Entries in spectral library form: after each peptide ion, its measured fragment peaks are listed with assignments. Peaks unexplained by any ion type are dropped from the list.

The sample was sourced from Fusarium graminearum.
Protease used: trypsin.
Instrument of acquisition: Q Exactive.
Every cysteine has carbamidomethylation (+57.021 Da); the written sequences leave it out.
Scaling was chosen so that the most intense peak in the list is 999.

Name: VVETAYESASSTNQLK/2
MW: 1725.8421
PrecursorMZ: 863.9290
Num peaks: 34
136.0762 240 Imm-Y
171.1497 772 a2
199.1447 694 b2
213.0875 221 int(ET-H2O)
229.1190 163 int(VE)
231.0974 88 int(ET)
260.1975 104 y2
284.1249 233 int(ETA-H2O)
293.1142 127 int(YE)
302.1355 148 int(ETA)
312.1555 195 int(VET-H2O)
328.1874 228 b3
330.1669 133 int(VET)
371.2303 111 y3-NH3
388.2555 90 y3
401.2045 167 int(VETA)
411.2291 185 b4-H2O
429.2369 145 b4
465.1997 92 int(ETAY)
482.2634 233 b5-H2O
500.2728 136 b5
502.3006 218 y4
603.3482 181 y5
690.3817 335 y6
777.4131 558 y7
848.4496 393 y8
935.4820 999 y9
1046.5198 123 y10-H2O
1064.5244 810 y10
1210.5598 94 y11-NH3
1227.5896 981 y11
1298.6283 338 y12
1399.6757 310 y13
1528.7129 194 y14
Assignment confidence: 99%

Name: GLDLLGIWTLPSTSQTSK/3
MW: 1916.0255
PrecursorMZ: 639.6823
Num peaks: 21
143.1183 283 a2
159.0920 109 y3-H2O^2+
171.1138 109 b2
183.1495 54 int(LP-CO)
211.1448 57 int(LP)
286.1405 269 b3
335.1943 54 y3
357.1927 48 int(GIW)
371.2272 77 a4
399.2252 171 b4
418.2124 250 y8^2+
484.3133 55 a5
512.3066 78 b5
569.3306 50 b6
651.3308 95 y6
738.3621 259 y7
817.4136 82 y8-H2O
835.4175 999 y8
948.5045 86 y9
1049.5569 98 y10
1235.6165 57 y11
Assignment confidence: 99%

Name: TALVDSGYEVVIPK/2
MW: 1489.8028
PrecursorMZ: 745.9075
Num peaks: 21
129.1027 98 y1-H2O
136.0762 101 Imm-Y
145.0974 384 a2
147.1129 94 y1
173.0925 999 b2
185.1286 45 int(AL)
185.1649 246 int(LV-CO)
213.1605 98 int(LV)
226.1544 61 y2-H2O
244.1663 554 y2
286.1770 656 b3
328.1880 123 int(LVD)
357.2502 221 y3
392.1814 49 int(YEV)
456.3221 73 y4
555.3869 81 y5
904.5139 132 y8
991.5409 142 y9
1088.5636 51 y10-H2O
1106.5724 319 y10
1205.6353 162 y11
Assignment confidence: 99%

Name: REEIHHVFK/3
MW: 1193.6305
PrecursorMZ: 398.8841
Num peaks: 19
84.0453 206 Imm-E-H2O
84.0817 600 Imm-K-NH3
86.0973 637 Imm-L/I
102.0557 181 Imm-E
110.0720 999 Imm-H
120.0815 239 Imm-F
129.1029 625 y1-H2O
130.0869 278 y1-NH3
147.1133 341 y1
209.1387 85 int(HV-CO)
237.1356 78 int(HV)
265.6596 80 y4^2+
275.1248 74 int(HH)
401.7026 193 b6^2+
415.1945 137 b3
451.2349 84 b7^2+
528.2784 106 b4
637.3462 73 a5
665.3384 380 b5
Assignment confidence: 99%

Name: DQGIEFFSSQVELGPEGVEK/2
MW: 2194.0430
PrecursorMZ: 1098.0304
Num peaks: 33
171.1133 71 int(GI)
227.0663 95 b2-NH3
243.1344 57 int(IE)
244.0933 459 b2
258.1455 80 y2-H2O
276.1568 92 y2
284.0882 87 b3-NH3
284.1243 86 int(GPE)
300.1559 93 int(GIE)
301.1148 886 b3
386.2041 213 a4
414.1984 165 b4
432.2473 242 y4
525.2302 69 b5-H2O
543.2407 116 b5
658.3423 419 y6
672.2999 59 b6-H2O
690.3130 108 b6
697.3524 65 y7-H2O
715.3638 999 y7
819.3678 57 b7-H2O
828.4473 416 y8
837.3828 88 b7
939.4803 108 y9-H2O
957.4913 447 y9
1056.5591 313 y10
1167.5995 120 y11-NH3
1184.6223 114 y11
1271.6521 292 y12
1358.6852 668 y13
1505.7499 410 y14
1652.8221 330 y15
1781.8663 276 y16
Assignment confidence: 99%

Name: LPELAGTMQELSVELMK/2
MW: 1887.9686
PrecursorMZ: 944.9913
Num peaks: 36
130.0865 71 y1-NH3
147.1131 102 y1
183.1497 151 a2
199.1075 148 int(PE-CO)
211.1445 232 b2
227.1030 600 int(PE)
243.1339 103 int(EL)
278.1539 173 y2
312.1924 68 a3
322.1762 87 b3-H2O
340.1872 999 b3
391.2395 157 y3
411.2247 359 int(PELA)
425.2771 202 a4
453.2715 184 b4
496.3136 205 a5
520.2819 315 y4
524.3113 144 b5
619.3503 133 y5
706.3801 258 y6
819.4664 174 y7
879.4474 66 y16-H2O^2+
879.9495 90 y16-H2O^2+ 13C
888.4441 147 y16^2+
941.4774 75 b9
948.5130 216 y8
1059.5380 69 y9-NH3
1070.5240 123 b10
1076.5665 190 y9
1207.6078 313 y10
1252.6316 78 b12-H2O
1308.6583 222 y11
1365.6781 695 y12
1436.7159 505 y13
1549.8123 163 y14
1678.8480 135 y15
Assignment confidence: 99%